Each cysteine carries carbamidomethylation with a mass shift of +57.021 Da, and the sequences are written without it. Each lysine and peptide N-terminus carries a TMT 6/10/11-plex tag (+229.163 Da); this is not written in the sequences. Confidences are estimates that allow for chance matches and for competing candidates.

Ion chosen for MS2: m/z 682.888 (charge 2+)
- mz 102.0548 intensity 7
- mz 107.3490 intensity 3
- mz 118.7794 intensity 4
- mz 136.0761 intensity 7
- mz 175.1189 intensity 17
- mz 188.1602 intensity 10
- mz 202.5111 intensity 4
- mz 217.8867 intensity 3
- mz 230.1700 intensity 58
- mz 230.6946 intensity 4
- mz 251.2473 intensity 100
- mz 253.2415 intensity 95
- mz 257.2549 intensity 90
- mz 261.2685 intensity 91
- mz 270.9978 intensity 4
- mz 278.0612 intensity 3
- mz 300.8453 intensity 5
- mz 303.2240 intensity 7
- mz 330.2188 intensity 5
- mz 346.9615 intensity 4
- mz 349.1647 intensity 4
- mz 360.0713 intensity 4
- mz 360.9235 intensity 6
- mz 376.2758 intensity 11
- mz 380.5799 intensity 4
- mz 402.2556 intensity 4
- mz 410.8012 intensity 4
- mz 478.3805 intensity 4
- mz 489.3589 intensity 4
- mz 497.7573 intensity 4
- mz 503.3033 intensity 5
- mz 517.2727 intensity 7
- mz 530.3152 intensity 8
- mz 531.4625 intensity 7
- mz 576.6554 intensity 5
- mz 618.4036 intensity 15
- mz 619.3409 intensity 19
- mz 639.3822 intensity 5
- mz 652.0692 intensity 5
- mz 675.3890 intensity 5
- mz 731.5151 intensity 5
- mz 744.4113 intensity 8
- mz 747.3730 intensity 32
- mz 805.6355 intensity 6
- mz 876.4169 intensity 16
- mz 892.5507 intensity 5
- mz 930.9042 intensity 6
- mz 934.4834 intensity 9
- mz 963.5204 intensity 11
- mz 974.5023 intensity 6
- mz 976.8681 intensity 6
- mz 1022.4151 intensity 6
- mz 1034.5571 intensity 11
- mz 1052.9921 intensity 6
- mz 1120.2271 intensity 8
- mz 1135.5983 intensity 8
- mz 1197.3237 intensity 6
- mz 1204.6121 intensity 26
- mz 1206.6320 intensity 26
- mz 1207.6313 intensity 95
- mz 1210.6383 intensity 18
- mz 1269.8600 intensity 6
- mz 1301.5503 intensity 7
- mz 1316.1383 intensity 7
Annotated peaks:
y_1 +K: 376.2758
y_2 +I: 489.3589
y_3 +E: 618.4036
y_6 +TED: 963.5204
y_7 +A: 1034.5571
b_2 +TA: 402.2556
b_3 +T: 503.3033
b_5 +ED: 747.3730
b_6 +E: 876.4169
a_1: 303.2240
imm. E: 102.0548
tag ion: 230.1700
Candidate: TATEDEIK
Match probability: 90%
Formula: C53[13C]8H103N11[15N]2O21 | Calculated mass: 1363.7601 Da | Explained intensity: 18% | Bonds covered: 6 of 7 | From protein: DnaJ homolog subfamily B member 5 (MGAL_10B077170, A0A8B6FT00) | Location: 15-22 | Taxon: Mytilus galloprovincialis | Precursor neutral mass: 1363.761 Da | Order not fixed by the main ion series: E4-D5

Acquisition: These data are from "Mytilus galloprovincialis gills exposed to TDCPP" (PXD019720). The sample comes from Mytilus galloprovincialis. Sample details: run type: fraction series; material: gills; mixed conditions: control, solvent control (acetone) and TDCPP 10 µg/L at 7 and 28 days; extract: high pH reversed-phase peptide fraction; fraction: fraction 1. Enzyme used for proteolysis: trypsin. Instrument = LTQ Orbitrap Elite.